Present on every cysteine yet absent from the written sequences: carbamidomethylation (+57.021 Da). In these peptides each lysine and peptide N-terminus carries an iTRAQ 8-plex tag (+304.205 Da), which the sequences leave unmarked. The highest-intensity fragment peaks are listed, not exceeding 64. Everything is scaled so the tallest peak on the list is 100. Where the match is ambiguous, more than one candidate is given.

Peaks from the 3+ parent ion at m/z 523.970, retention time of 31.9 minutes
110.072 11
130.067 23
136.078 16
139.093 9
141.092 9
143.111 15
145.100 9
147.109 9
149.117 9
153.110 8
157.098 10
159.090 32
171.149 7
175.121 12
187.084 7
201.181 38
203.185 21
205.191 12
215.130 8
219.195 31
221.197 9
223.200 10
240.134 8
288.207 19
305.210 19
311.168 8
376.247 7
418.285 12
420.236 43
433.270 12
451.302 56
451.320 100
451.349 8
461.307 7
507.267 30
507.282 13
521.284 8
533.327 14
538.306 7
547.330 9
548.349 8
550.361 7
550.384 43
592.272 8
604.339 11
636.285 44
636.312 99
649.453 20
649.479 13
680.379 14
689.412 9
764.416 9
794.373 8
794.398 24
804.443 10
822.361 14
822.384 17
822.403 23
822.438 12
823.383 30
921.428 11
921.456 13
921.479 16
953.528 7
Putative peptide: DTDWVVVK - 0.99
Modified residues: only the fixed ones | Elemental formula: C58[13C]14H116N16[15N]2O20 | Explained intensity: 36% | Bond coverage: 7 of 7 | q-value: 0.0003 | Stretches of unproven order: none
Marked peaks:
110.072 11 unknown
130.067 23 unknown
136.078 16 unknown
139.093 9 unknown
141.092 9 unknown
143.111 15 unknown
145.100 9 unknown
147.109 9 unknown
149.117 9 unknown
153.110 8 unknown
157.098 10 unknown
159.090 32 imm(W)
171.149 7 unknown
175.121 12 unknown
187.084 7 unknown
201.181 38 unknown
203.185 21 unknown
205.191 12 unknown
215.130 8 unknown
219.195 31 unknown
221.197 9 unknown
223.200 10 unknown
240.134 8 unknown
288.207 19 unknown
305.210 19 cleaved tag
311.168 8 unknown
376.247 7 unknown
418.285 12 unknown
420.236 43 b1
433.270 12 unknown
451.302 56 unknown
451.320 100 y1
451.349 8 unknown
461.307 7 unknown
507.267 30 unknown
507.282 13 unknown
521.284 8 b2
533.327 14 unknown
538.306 7 unknown
547.330 9 unknown
548.349 8 unknown
550.361 7 unknown
550.384 43 y2
592.272 8 unknown
604.339 11 unknown
636.285 44 unknown
636.312 99 b3
649.453 20 y3
649.479 13 unknown
680.379 14 unknown
689.412 9 unknown
764.416 9 unknown
794.373 8 unknown
794.398 24 a4
804.443 10 unknown
822.361 14 unknown
822.384 17 b4
822.403 23 unknown
822.438 12 unknown
823.383 30 unknown
921.428 11 unknown
921.456 13 b5
921.479 16 unknown
953.528 7 unknown

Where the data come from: The material is from Felis catus. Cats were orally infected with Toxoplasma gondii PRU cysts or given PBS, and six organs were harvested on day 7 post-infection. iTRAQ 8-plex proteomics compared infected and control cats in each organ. Protease for the digest: trypsin. Instrument = TripleTOF 5600.